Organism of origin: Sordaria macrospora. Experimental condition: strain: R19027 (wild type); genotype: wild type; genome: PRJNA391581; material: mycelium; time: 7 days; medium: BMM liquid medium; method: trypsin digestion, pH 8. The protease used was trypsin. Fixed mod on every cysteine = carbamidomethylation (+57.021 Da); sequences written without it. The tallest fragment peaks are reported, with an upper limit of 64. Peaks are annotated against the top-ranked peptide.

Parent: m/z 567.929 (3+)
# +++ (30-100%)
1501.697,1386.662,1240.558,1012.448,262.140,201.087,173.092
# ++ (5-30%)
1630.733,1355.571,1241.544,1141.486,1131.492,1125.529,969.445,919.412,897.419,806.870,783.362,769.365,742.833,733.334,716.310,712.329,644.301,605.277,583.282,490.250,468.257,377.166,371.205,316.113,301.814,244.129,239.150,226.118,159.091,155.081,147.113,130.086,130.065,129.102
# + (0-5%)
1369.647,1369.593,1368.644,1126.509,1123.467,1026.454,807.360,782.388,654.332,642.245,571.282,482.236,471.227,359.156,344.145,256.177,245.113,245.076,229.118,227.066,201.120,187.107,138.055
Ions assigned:
- 147.113: y1
- 262.140: y2
- 377.166: y3
- 490.250: y4
- 605.277: y5
- 733.334: y6
- 919.412: y7
- 1131.492: y9
- 644.301: y10(2+)
- 1386.662: y11
- 1501.697: y12
- 1630.733: y13
- 201.087: b2
- 316.113: b3
- 571.282: b5
- 783.362: b7
- 969.445: b8
- 129.102: y1-H2O
- 130.086: y1-NH3
- 244.129: y2-H2O
- 245.113: y2-NH3
- 359.156: y3-H2O
- 716.310: y6-NH3
- 1368.644: y11-H2O
- 1369.647: y11-NH3
- 742.833: y12-NH3(2+)
- 806.870: y13-H2O(2+)
- 807.360: y13-NH3(2+)
- 173.092: a2
- 227.066: ED-H2O internal
- 229.118: DL internal
- 245.076: ED internal
- 256.177: VR internal
- 344.145: EDV internal
- 371.205: DVR internal
- 468.257: DVRP internal
- 159.091: immonium W
Candidate: AEDVRPDWQDLDDK, near certain, 99%
Molecular formula: C72H108N20O28
Theoretical neutral mass: 1700.7642 Da
Explained intensity: 72%
Bond coverage: 12 of 13
Order taken from the database: P6-D7